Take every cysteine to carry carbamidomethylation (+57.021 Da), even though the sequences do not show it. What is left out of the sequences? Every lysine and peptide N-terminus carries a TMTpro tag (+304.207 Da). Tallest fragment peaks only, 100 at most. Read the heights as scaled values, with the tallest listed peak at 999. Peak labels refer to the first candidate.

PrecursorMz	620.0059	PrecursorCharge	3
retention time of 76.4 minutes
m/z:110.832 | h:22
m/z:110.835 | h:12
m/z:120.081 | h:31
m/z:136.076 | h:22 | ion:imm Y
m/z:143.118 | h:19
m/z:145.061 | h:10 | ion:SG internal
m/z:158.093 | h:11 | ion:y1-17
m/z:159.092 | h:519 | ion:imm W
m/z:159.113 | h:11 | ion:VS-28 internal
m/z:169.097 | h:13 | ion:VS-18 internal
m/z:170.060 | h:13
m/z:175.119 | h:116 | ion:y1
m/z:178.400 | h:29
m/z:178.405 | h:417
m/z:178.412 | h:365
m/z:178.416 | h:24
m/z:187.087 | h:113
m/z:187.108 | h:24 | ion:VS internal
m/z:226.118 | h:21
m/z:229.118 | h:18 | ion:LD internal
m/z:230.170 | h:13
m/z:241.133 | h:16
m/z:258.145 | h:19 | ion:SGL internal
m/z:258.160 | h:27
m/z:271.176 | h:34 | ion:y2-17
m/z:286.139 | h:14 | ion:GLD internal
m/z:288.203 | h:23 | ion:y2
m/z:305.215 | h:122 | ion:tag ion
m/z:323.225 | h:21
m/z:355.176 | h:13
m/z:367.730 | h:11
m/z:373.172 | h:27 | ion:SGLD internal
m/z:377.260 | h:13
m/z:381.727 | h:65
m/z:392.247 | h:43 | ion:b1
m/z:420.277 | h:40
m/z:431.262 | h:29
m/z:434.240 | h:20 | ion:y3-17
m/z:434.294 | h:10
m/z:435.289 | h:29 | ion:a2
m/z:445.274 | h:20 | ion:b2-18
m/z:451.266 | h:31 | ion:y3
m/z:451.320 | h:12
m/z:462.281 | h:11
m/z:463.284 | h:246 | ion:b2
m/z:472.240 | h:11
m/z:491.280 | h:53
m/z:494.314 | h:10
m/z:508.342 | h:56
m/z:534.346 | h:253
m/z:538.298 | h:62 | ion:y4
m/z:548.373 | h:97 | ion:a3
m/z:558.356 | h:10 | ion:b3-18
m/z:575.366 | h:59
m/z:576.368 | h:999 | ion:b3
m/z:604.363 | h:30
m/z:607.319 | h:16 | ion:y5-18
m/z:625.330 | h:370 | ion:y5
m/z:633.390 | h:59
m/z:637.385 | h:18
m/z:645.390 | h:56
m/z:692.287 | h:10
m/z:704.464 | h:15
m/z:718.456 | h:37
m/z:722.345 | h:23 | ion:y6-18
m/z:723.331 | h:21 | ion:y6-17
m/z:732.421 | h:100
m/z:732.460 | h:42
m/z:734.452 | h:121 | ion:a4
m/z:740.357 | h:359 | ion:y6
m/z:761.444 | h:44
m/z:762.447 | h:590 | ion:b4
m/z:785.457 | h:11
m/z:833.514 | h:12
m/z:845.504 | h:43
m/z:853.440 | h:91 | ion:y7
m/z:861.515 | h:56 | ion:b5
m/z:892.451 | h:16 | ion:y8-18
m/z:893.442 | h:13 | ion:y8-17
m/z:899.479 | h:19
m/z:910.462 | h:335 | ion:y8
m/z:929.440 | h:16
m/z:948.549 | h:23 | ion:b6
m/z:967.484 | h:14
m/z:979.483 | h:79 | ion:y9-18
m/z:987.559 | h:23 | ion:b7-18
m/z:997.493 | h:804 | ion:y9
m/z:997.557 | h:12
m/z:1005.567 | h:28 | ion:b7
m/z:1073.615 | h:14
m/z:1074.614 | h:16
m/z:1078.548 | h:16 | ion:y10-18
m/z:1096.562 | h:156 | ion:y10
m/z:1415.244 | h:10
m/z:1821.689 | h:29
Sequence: SALWVSGLDSSYLR, 0.99
Formula: C78[13C]7H133N19[15N]2O25 | Error: +0.1 ppm | Share of listed intensity explained: 70% | Source protein: Gigaxonin (GAN, Q9H2C0) | Specificity: one end was not made by the enzyme | Order not shown by the fragments: none

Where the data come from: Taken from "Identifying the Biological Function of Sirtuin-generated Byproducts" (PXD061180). This sample is of Homo sapiens origin. Sample conditions: strain: HCT116; material: cell lysate; extract: soluble fraction after 48-58 °C heat gradient; multiplexed treatments: water control, O-acetyl-ADP-ribose, ADP-ribose, nicotinamide, NAD, AMP (1 mM each). Protease: trypsin. Peptides were fragmented with HCD and the spectra were recorded on Orbitrap Fusion Lumos.